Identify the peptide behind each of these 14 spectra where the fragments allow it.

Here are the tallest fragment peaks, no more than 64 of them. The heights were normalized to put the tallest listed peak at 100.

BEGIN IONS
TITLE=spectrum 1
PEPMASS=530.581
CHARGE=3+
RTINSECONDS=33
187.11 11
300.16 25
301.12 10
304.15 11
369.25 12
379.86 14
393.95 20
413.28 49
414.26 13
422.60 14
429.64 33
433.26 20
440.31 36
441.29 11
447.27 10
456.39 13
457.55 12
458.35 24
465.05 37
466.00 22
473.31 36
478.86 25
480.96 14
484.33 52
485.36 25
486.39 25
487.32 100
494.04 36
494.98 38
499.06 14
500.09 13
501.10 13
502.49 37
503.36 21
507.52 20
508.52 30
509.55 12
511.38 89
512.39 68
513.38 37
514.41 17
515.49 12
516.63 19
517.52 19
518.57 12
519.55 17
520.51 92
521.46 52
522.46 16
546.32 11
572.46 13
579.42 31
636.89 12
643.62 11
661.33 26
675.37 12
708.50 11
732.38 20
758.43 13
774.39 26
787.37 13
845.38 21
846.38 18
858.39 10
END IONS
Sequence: REEE(+14.02)SAAAAEVEER (about even) / RE(+14.02)EESAAAAEVEER (less likely) / REE(+14.02)ESAAAAEVEER (less likely)
Identified fragments, assuming the first: b9^2+ = 465.05 | y9^2+ = 473.31 | b8^2+ = 429.64 | b11^2+ = 579.42 | y5 = 661.33 | y6 = 732.38 | y3 = 433.26 | b7 = 787.37 | y2 = 304.15 | b13^2+ or y13-H2O^2+ = 708.50 | b8 = 858.39

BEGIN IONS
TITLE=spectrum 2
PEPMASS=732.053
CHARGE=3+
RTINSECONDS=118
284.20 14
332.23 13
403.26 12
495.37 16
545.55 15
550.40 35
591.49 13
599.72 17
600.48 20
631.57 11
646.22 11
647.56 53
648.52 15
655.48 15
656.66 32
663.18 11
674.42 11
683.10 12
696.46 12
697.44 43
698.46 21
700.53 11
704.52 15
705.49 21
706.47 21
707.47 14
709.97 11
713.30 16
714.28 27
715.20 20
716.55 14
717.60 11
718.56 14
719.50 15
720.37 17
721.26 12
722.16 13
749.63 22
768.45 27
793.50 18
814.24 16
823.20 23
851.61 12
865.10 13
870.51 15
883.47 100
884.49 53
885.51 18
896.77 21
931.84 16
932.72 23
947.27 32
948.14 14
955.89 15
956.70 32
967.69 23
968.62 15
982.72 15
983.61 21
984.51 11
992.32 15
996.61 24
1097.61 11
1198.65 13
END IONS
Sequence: VLAPIN(+0.98)NFINTLDAFFAAGGK (about even) / VLAPINN(+0.98)FINTLDAFFAAGGK (less likely) / VLAPINNFIN(+0.98)TLDAFFAAGGK (less likely)
Identified fragments, assuming the first: y9 = 883.47 | b12-H2O^2+ = 647.56 | y9 13C = 884.49 | y7 = 697.44 | y6 = 550.40 | b12^2+ = 656.66 | y18-H2O^2+ = 947.27 | y8 = 768.45 | y10 = 996.61 | b18^2+ = 967.69 | b15^2+ = 823.20 | b14^2+ = 749.63 | b7-NH3 = 706.47 | b9 = 983.61 | b16^2+ = 896.77 | b7-H2O = 705.49 | y7 13C = 698.46 | y15^2+ = 793.50 | b8 = 870.51 | b3 = 284.20 | y4 = 332.23 | b11 = 1198.65 | y5 = 403.26 | y13^2+ = 663.18 | y11 or b10 = 1097.61 | b9 13C = 984.51

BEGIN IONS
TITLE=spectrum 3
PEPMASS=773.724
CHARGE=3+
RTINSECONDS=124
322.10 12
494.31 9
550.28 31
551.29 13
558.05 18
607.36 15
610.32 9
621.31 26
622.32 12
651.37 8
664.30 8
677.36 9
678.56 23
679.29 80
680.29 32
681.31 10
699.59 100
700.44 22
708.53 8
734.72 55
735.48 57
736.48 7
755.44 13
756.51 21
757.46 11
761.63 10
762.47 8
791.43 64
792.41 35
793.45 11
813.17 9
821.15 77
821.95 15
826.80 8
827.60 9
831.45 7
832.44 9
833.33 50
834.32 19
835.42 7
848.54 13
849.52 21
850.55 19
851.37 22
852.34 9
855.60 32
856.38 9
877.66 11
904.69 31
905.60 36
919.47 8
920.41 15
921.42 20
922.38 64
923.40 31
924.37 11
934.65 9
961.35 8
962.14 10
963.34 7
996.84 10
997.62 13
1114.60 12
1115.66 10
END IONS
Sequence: (+27.99)-M(+15.99)FENITAAPADPILGLADLFR (more likely than not) / M(+15.99)FENIT(+27.99)AAPADPILGLADLFR (less likely)
Identified fragments, assuming the first: y13^2+ = 699.59 | b5 = 679.29 | y16^2+ = 821.15 | b8 = 922.38 | y7 = 791.43 | y14^2+ = 734.72 | b7-H2O = 833.33 | y7 13C = 792.41 | b5 13C = 680.29 | b8 13C = 923.40 | y8 = 904.69 | y4 = 550.28 | y5 = 621.31 | b7 = 851.37 | y10^2+ = 558.05 | y4 13C = 551.29 | y2 = 322.10 | y10 = 1114.60 | y5 13C = 622.32 | y17^2+ = 877.66 | y10 13C = 1115.66 | b7 13C = 852.34 | y18^2+ = 934.65 | b13^2+ = 708.53

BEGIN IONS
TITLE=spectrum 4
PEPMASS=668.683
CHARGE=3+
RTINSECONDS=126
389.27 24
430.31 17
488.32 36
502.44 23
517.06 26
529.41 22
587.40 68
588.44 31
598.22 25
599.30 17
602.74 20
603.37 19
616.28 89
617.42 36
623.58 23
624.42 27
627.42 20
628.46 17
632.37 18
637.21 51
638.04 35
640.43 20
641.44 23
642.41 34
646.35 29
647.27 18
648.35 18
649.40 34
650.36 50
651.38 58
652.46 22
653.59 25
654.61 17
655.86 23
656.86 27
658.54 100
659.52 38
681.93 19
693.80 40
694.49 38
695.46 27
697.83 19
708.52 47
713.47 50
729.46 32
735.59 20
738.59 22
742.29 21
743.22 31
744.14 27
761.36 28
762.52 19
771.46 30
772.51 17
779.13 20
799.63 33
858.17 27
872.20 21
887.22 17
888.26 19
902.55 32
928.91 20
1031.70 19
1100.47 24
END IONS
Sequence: SSNEVVNQLEMLAVDLLK via the M+2 peak (more likely than not) / SSNEVVN(+0.98)QLEMLAVDLLK via the M+1 peak (less likely) / SSNEVVNQ(+0.98)LEMLAVDLLK via the M+1 peak (less likely)
Identified fragments, assuming the first: y6 = 658.54 | b6 or b11^2+ = 616.28 | y5 = 587.40 | y11^2+ = 637.21 | b13^2+ = 708.52 | y12^2+ = 693.80 | y6 13C = 659.52 | y4 = 488.32 | y8 = 902.55 | y5 13C = 588.44 | y7 = 771.46 | b10 = 1100.47 | y6-NH3 = 641.44 | b16^2+ = 872.20 | y6-H2O = 640.43 | y9 = 1031.70 | y7 13C = 772.51

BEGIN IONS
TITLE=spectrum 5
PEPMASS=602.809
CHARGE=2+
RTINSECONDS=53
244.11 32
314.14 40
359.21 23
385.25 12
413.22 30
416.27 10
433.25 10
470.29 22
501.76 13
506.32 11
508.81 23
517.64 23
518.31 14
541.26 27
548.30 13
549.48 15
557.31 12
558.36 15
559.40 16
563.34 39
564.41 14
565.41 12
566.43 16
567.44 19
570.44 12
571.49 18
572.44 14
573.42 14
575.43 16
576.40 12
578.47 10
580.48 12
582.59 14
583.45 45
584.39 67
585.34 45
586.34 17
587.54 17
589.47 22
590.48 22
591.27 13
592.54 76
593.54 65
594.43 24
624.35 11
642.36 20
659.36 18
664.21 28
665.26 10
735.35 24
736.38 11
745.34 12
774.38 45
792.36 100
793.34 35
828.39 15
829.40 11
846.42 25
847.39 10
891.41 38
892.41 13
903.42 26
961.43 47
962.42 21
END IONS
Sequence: GLE(+14.02)VGATGFDPK (highly likely)
Backbone bonds with an ion: 8 of 11
Identified fragments: y8 = 792.36 | b10 = 961.43 | b3 = 314.14 | y5 = 563.34 | y9 = 891.41 | y8 13C = 793.34 | y2 = 244.11 | b4 = 413.22 | y6 = 664.21 | b6 = 541.26 | b9 = 846.42 | y7 = 735.35 | y3 = 359.21 | b5 = 470.29 | b10 13C = 962.42 | b7 = 642.36 | b9-H2O = 828.39 | y5 13C = 564.41 | y9 13C = 892.41 | a4 = 385.25 | y4 = 506.32 | y7 13C = 736.38 | b7-H2O = 624.35 | y6 13C = 665.26 | b9 13C = 847.39

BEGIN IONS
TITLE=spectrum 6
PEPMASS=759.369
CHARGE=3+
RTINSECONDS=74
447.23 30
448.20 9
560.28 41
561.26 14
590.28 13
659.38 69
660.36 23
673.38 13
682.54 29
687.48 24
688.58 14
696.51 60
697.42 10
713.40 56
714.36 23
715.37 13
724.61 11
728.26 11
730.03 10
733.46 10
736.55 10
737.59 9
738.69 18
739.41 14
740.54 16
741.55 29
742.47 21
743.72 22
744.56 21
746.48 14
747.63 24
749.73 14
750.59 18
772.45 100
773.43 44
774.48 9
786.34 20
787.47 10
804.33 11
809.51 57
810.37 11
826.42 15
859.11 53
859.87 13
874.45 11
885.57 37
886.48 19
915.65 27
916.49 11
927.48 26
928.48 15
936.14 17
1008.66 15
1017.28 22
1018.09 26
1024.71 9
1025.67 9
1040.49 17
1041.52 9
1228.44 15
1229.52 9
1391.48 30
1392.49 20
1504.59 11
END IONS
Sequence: (+42.01)-AEYTPHVDTGDYIIVLNADK (less likely)
Identified fragments: y7 = 772.45 | y6 = 659.38 | b12^2+ = 696.51 | b14^2+ = 809.51 | b15^2+ = 859.11 | y7 13C = 773.43 | y5 = 560.28 | y8 = 885.57 | b12 = 1391.48 | y4 = 447.23 | b16^2+ = 915.65 | b12-H2O^2+ = 687.48 | y6 13C = 660.36 | b12 13C = 1392.49 | y8 13C = 886.48 | y17^2+ = 936.14 | b11 = 1228.44 | y5 13C = 561.26 | b13 = 1504.59 | y4 13C = 448.20 | b11 13C = 1229.52

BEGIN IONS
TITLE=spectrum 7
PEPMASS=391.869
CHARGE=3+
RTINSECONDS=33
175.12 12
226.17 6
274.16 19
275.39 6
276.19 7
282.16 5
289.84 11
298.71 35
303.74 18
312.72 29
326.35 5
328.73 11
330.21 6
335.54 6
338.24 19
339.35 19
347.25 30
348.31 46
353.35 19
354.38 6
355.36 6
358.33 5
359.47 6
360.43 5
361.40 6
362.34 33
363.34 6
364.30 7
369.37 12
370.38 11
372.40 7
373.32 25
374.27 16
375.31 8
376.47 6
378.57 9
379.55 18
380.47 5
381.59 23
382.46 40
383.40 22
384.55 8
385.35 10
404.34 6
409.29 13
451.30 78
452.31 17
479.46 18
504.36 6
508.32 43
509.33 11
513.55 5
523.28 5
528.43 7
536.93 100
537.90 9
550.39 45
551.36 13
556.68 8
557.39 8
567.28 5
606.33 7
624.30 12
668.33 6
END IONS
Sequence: TN(+0.98)GHNVVIYR (highly likely)
Backbone bonds with an ion: 8 of 9
Identified fragments: y9^2+ = 536.93 | y3 = 451.30 | y4 = 550.39 | y6^2+ = 382.46 | b7^2+ = 362.34 | b6^2+ = 312.72 | b7-H2O^2+ = 353.35 | b3 = 274.16 | y2 = 338.24 | y8^2+ = 479.46 | b6-H2O^2+ = 303.74 | y3 13C = 452.31 | y4 13C = 551.36 | y1 = 175.12 | b6 = 624.30 | b6-H2O = 606.33

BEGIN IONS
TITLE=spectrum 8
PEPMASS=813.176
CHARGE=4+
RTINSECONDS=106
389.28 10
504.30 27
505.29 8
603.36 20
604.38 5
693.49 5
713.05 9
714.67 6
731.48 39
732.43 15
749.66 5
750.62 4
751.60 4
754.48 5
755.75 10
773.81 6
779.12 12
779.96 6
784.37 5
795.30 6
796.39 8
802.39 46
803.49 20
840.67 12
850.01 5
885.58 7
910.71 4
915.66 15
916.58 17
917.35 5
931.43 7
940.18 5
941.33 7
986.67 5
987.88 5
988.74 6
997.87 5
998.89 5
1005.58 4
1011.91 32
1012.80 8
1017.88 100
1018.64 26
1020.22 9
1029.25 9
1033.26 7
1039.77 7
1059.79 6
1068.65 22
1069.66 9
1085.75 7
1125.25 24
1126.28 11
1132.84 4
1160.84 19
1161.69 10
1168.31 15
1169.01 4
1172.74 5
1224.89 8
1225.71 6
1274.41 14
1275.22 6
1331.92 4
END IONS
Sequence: AQPDLAEAAATTTE(+14.02)NPLQKIDAALAQVDTLR (about even) / AQPDLAE(+14.02)AAATTTENPLQKIDAALAQVDTLR (less likely) / AQPDLAEAAATTTENPLQK(+14.02)IDAALAQVDTLR (less likely) / AQPDLAEAAATTTENPLQKID(+14.02)AALAQVDTLR (less likely)
Identified fragments, assuming the first: y29^3+ = 1017.88 | y7 = 802.39 | y6 = 731.48 | y29-H2O^3+ or y29-NH3^3+ = 1011.91 | y4 = 504.30 | y5 = 603.36 | y7 13C = 803.49 | b23^2+ = 1168.31 | y8 = 915.66 | y6 13C = 732.43 | y3 = 389.28 | b24^2+ = 1224.89 | y4 13C = 505.29 | b8 = 796.39 | y5 13C = 604.38 | y11 = 1172.74 | y7-H2O = 784.37 | y9 = 986.67 | b22^2+ = 1132.84

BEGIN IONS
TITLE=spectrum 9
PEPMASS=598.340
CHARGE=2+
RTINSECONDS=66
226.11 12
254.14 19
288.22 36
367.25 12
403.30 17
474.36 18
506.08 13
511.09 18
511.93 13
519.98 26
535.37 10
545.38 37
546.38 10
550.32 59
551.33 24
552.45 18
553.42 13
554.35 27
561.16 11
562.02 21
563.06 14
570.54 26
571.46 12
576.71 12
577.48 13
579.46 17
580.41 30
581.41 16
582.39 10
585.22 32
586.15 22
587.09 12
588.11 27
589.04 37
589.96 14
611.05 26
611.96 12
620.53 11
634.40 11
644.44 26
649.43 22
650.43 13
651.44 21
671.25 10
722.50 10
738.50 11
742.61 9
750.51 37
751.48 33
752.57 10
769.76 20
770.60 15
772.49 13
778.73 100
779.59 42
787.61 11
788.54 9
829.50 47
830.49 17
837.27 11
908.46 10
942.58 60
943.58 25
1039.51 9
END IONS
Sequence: (+26.02)-QVIGQVAADLR (highly likely)
Backbone bonds with an ion: 8 of 10
Identified fragments: y9 = 942.58 | y8 = 829.50 | p-H2O^2+ = 589.04 | y5 = 545.38 | y2 = 288.22 | y6 = 644.44 | y9 13C = 943.58 | b6 = 651.44 | b2 = 254.14 | y4 = 474.36 | y3 = 403.30 | y8 13C = 830.49 | y7 = 772.49 | b3 = 367.25 | a2 = 226.11 | b6-NH3 = 634.40 | b7 = 722.50 | b9 = 908.46 | y5 13C = 546.38 | b5-NH3 = 535.37

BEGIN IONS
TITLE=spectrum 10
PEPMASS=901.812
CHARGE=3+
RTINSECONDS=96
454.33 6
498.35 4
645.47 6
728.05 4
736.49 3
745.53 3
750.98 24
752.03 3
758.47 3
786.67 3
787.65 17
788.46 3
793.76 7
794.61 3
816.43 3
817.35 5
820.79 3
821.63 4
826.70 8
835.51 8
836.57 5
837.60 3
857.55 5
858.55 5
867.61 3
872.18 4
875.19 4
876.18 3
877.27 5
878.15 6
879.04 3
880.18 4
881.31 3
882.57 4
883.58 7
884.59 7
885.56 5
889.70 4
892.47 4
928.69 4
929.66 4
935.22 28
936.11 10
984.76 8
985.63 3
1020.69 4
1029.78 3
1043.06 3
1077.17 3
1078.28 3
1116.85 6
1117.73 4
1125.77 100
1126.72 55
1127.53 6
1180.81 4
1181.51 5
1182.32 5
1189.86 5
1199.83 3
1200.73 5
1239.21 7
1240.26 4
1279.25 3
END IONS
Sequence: LIVQPNAVN(+0.98)GELSEDDIHLFPLLR (more likely than not)
Identified fragments: y20^2+ = 1125.77 | y16^2+ = 935.22 | y20^3+ = 750.98 | y21-H2O^3+ = 787.65 | b8 = 835.51 | y22^2+ = 1239.21 | b4 = 454.33 | y5 = 645.47 | b8 13C = 836.57 | y4 = 498.35 | y12^2+ = 728.05 | y19^2+ = 1077.17 | y6 = 758.47 | b7 = 736.49

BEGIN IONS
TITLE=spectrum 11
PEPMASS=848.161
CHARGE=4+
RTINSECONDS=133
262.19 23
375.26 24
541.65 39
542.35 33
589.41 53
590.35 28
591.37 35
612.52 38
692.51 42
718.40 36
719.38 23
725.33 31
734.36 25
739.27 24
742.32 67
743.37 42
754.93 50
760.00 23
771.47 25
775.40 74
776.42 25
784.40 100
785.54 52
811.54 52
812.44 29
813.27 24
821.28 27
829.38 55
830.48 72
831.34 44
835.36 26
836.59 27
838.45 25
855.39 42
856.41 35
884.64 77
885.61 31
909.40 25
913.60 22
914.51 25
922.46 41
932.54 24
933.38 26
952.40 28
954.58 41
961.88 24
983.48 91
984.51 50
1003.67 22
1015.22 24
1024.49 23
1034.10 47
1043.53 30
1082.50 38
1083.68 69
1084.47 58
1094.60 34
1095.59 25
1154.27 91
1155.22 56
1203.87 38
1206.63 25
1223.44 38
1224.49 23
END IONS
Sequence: NAQGELEIQVGDEVDVALDAVEDGFGETLLSR via the M+1 peak (highly likely)
Backbone bonds with an ion: 15 of 31
Identified fragments: b9 = 983.48 | y22^2+ = 1154.27 | b17^2+ = 884.64 | y7 = 775.40 | b21^2+ = 1083.68 | b7 = 742.32 | y5 = 589.41 | y15^2+ = 811.54 | b9 13C = 984.51 | b20^2+ = 1034.10 | b8 = 855.39 | y8 = 922.46 | y23^2+ = 1203.87 | y11 = 1223.44 | b10 = 1082.50 | y6 = 718.40 | y10 = 1094.60 | b7-NH3 = 725.33 | y7 13C = 776.42 | y11-NH3 = 1206.63 | y10 13C = 1095.59 | y3 = 375.26 | y11 13C = 1224.49 | y2 = 262.19 | y19^2+ = 1003.67

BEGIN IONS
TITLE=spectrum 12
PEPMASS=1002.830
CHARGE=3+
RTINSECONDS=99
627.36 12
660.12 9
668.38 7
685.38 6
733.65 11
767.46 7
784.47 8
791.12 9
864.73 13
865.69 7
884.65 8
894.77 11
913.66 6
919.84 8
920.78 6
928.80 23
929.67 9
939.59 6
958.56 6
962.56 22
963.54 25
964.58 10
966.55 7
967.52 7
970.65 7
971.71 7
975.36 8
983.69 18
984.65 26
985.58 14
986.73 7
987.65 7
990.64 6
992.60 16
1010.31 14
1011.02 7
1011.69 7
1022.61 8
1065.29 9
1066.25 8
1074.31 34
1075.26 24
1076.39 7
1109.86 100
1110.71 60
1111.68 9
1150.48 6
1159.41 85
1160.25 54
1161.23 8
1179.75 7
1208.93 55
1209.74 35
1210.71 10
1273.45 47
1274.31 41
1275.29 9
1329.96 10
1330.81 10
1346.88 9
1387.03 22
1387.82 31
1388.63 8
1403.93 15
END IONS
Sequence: AQNFEVVAQYQ(+0.98)FDFGLRPSVAYLQSK (more likely than not) / AQNFEVVAQ(+0.98)YQFDFGLRPSVAYLQSK (less likely) / AQNFEVVAQYQFDFGLRPSVAYLQ(+0.98)SK (less likely)
Identified fragments, assuming the first: y19^2+ = 1109.86 | y20^2+ = 1159.41 | y21^2+ = 1208.93 | y22^2+ = 1273.45 | y18^2+ = 1074.31 | y16^2+ = 928.80 | y9 = 992.60 | y15^2+ or b15-H2O^2+ = 864.73 | y13^2+ = 733.65 | y14^2+ = 791.12 | y12^2+ = 660.12 | b9 = 987.65 | b10 = 1150.48

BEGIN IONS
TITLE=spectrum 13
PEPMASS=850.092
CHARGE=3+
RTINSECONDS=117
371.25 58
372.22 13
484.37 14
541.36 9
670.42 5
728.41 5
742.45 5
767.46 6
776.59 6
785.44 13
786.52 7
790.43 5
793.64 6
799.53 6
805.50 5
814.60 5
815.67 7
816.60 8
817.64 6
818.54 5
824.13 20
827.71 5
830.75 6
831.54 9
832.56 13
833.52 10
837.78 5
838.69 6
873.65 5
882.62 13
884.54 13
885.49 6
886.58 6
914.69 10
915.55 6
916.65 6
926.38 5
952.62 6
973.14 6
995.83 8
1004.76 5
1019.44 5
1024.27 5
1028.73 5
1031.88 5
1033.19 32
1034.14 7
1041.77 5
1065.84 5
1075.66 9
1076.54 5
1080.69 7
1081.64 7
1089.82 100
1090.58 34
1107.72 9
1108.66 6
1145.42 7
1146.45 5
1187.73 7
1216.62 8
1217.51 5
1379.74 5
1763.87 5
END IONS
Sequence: (+42.01)-LFDWGGAENLAYATLVDEGIPVR (about even)
Identified fragments: b20^2+ = 1089.82 | y3 = 371.25 | b19^2+ = 1033.19 | b15-H2O^2+ = 824.13 | y4 = 484.37 | b16^2+ = 882.62 | y7 = 785.44 | y3 13C = 372.22 | y8 = 884.54 | y5 = 541.36 | b11 = 1216.62 | y7 13C = 786.52 | b10 = 1145.42 | b22^2+ = 1187.73 | y19^2+ = 973.14 | b14^2+ = 776.59 | y8 13C = 885.49 | y6 = 670.42 | b12 = 1379.74 | b11 13C = 1217.51 | b16 = 1763.87 | b10 13C = 1146.45

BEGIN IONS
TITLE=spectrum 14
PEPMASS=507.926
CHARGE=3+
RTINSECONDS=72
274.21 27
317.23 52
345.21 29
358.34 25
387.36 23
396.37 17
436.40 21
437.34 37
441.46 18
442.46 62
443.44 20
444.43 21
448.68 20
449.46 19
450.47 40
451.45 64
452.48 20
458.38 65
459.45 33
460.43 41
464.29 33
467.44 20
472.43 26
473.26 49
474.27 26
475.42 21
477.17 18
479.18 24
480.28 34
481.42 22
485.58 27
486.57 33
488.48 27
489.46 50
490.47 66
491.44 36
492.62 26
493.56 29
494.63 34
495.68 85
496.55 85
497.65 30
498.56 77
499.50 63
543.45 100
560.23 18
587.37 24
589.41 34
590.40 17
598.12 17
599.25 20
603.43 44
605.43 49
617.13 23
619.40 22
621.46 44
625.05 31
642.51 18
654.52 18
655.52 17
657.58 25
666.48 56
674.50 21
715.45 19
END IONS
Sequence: SRDDLQSVM(+31.99)ALVR (highly likely)
Backbone bonds with an ion: 7 of 12
Identified fragments: y4 = 458.38 | b8^2+ = 451.45 | y5 = 621.46 | b11^2+ = 625.05 | y2 = 274.21 | b6^2+ = 358.34 | b5 = 587.37 | y3 = 387.36 | b12^2+ = 674.50 | b6 = 715.45

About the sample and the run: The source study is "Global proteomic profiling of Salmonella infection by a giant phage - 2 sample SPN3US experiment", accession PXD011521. The enzyme used for digestion was trypsin. Data acquired on LTQ Orbitrap Velos. Low-resolution MS/MS; allow 0.5 m/z on fragment masses.